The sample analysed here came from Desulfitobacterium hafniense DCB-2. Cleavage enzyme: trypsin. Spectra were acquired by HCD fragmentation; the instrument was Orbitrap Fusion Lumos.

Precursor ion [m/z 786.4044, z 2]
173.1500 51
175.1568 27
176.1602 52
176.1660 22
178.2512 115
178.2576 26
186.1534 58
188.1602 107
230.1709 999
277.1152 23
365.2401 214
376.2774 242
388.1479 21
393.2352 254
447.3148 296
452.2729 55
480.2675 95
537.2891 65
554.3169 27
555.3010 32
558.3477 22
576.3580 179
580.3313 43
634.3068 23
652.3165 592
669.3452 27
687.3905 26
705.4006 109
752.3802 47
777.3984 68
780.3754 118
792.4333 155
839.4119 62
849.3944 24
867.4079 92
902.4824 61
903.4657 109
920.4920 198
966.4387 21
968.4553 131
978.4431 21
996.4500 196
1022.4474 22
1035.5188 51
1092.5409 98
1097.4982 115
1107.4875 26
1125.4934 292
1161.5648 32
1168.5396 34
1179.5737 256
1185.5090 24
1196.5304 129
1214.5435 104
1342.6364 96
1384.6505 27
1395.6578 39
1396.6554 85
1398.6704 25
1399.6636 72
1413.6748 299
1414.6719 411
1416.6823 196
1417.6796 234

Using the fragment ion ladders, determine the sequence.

With a charge of 2+, the precursor at m/z 786.4044 amounts to 1570.794 Da as a neutral molecule.

Start at 19.018 (water plus a proton) and follow the y series from the C-terminus:
y1 376.2774: +357.2596 = K(+229.16)
y2 447.3148: +71.0374 = A
y3 576.3580: +129.0432 = E
y4 705.4006: +129.0426 = E
y5 792.4333: +87.0327 = S
y6 920.4920: +128.0587 = Q
y7 1035.5188: +115.0268 = D
y8 1092.5409: +57.0221 = G
y9 1179.5737: +87.0328 = S
MH+ minus the last y ion: 392.23 = Y with the terminal +229.16

b ladder (N-terminus first), start = proton (1.007):
b1 393.2352: +392.2279 = Y with the terminal +229.16
b2 480.2675: +87.0323 = S
b3 537.2891: +57.0216 = G
b4 652.3165: +115.0274 = D
b5 780.3754: +128.0589 = Q
b6 867.4079: +87.0325 = S
b7 996.4500: +129.0421 = E
b8 1125.4934: +129.0434 = E
b9 1196.5304: +71.0370 = A
Going from the last b ion to the whole peptide (MH+ minus water): 357.26 = K(+229.16)

The peptide that matches is [+229.1629]-YSGDQSEEAK[+229.1629], with a calculated mass of 1570.788 Da.

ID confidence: 99%
Peak labels: 230.1709 -> tag ion, 365.2401 -> a1+, 376.2774 -> y1+, 388.1479 -> internal-SGDQ, 393.2352 -> b1+, 447.3148 -> y2+, 452.2729 -> a2+, 480.2675 -> b2+, 537.2891 -> b3+, 558.3477 -> y3-H2O+, 576.3580 -> y3+, 634.3068 -> b4-H2O+, 652.3165 -> b4+, 687.3905 -> y4-H2O+, 705.4006 -> y4+, 752.3802 -> a5+, 777.3984 -> precursor-H2O++, 780.3754 -> b5+, 792.4333 -> y5+, 839.4119 -> a6+, 849.3944 -> b6-H2O+, 867.4079 -> b6+, 902.4824 -> y6-H2O+, 903.4657 -> y6-NH3+, 920.4920 -> y6+, 968.4553 -> a7+, 978.4431 -> b7-H2O+, 996.4500 -> b7+, 1035.5188 -> y7+, 1092.5409 -> y8+, 1097.4982 -> a8+, 1107.4875 -> b8-H2O+, 1125.4934 -> b8+, 1161.5648 -> y9-H2O+, 1168.5396 -> a9+, 1179.5737 -> y9+, 1196.5304 -> b9+